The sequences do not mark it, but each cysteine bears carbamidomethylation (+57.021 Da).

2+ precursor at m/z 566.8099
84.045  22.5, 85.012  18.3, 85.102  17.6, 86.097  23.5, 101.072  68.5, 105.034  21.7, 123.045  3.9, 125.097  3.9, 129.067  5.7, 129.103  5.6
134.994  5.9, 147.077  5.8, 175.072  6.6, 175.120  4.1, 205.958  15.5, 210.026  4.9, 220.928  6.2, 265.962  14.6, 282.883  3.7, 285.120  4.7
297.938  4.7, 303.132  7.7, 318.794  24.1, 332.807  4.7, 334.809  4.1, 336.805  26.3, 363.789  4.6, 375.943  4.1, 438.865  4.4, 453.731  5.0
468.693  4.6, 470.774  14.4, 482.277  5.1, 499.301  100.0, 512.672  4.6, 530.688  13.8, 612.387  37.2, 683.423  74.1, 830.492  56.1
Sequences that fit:
1) SSQFALPLNR (firm, 99%)
Modified residues: none | Formula: C50H81N15O15 | Precursor error: +1.4 ppm | Bond coverage: 6 of 9 | Neutral mass: 1131.605 Da | Residues the ladder does not order: P7-N9
Ion assignments: {"y(4)": 499.301, "y(6)": 683.423, "imm(Q)": 101.072, "y(7)": 830.492, "y(5)": 612.387, "imm(L/I)": 86.097, "imm(Q-17)": 84.045, "b(3)": 303.132, "b(2)": 175.072, "a(2)": 147.077, "y(4)-17": 482.277, "b(3)-18": 285.120, "y(1)": 175.120}

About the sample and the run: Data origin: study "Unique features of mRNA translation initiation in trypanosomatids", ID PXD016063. The study's record names Leishmania tarentolae and Trypanosoma cruzi strain CL Brener. Enzyme: trypsin. The experiment used Q Exactive as its mass spectrometer.